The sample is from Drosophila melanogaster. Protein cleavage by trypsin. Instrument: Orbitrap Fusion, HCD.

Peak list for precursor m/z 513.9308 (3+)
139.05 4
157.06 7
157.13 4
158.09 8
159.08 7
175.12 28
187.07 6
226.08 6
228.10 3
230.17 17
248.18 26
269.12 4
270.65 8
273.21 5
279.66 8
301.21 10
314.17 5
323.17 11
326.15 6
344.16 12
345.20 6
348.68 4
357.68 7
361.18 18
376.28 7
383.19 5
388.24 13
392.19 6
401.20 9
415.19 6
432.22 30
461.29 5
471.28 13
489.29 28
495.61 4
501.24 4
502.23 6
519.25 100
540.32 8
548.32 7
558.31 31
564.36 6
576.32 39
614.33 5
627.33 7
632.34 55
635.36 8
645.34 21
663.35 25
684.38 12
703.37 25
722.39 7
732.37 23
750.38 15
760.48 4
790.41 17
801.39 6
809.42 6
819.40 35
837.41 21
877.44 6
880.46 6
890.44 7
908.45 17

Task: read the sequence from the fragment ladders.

With a charge of 3+, the precursor at m/z 513.9308 amounts to 1538.771 Da as a neutral molecule.

y series, read from the C-terminus, starting from water plus a proton (19.018):
y1 175.12: +156.10 = R
y 361.18: +186.06 = a gap consistent with W, or A + D, or E + G
y 432.22: +71.04 = A
y 519.25: +87.03 = S
y 632.34: +113.09 = L/I
y 703.37: +71.03 = A
y 790.41: +87.04 = S
y 877.44: +87.03 = S
What remains between the final y ion and the whole peptide (MH+)? 662.34 = a gap that this step does not resolve

In the b series, reading runs from the N-terminus and begins at a proton (1.007):
b1 301.21: +300.20 = A with the terminal +229.16
b2 388.24: +87.03 = S
b3 489.29: +101.05 = T
b4 576.32: +87.03 = S
b5 663.35: +87.03 = S
b6 750.38: +87.03 = S
b7 837.41: +87.03 = S
b8 908.45: +71.04 = A

Combined: [TMT6plex]-ASTSSSSALSA[186.06 Da]R. These steps give only the mass of each gap. Mass does not tell L from I, so L stands for either.

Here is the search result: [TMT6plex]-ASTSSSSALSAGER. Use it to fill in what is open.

GE accounts for the 186.06 gap (calc. 186.064).
Peptide mass: 1538.774 Da (calculated).

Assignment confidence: 99%
Assigned peaks: y1-NH3 = 158.09; internal SA = 159.08; y1 = 175.12; internal GE = 187.07; cleaved tag = 230.17; a1 = 273.21; b1 = 301.21; y3-NH3 = 344.16; y3 = 361.18; b2 = 388.24; y4-NH3 = 415.19; y4 = 432.22; a3 = 461.29; b3-H2O = 471.28; b3 = 489.29; y5-H2O = 501.24; y5-NH3 = 502.23; y5 = 519.25; a4 = 548.32; b4-H2O = 558.31; b4 = 576.32; y6-H2O = 614.33; y6 = 632.34; a5 = 635.36; b5-H2O = 645.34; b5 = 663.35; y7 = 703.37; a6 = 722.39; b6-H2O = 732.37; b6 = 750.38; y8 = 790.41; a7 = 809.42; b7-H2O = 819.40; b7 = 837.41; y9 = 877.44; a8 = 880.46; b8-H2O = 890.44; b8 = 908.45